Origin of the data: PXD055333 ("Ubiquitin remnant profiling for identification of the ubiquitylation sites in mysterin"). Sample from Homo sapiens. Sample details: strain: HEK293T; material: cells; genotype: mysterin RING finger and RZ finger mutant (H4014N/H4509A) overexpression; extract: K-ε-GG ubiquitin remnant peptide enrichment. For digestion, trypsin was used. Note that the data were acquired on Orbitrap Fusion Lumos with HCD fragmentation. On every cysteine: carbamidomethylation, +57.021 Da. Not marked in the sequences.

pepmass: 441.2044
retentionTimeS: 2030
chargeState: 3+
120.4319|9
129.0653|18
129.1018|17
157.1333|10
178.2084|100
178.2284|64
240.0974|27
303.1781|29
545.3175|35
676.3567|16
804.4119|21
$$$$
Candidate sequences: {"EQMEQMK[GG]QR": 0.99}
Chemical formula: C51H88N18O19S2
Theoretical neutral mass: 1320.5915 Da
Precursor error: -0.1 ppm
Matched intensity: 37%
Precursor neutral mass: 1320.591 Da
Assigned peaks:
b2-H2O 240.0974
y2 303.1781
y3 545.3175
y4 676.3567
y5 804.4119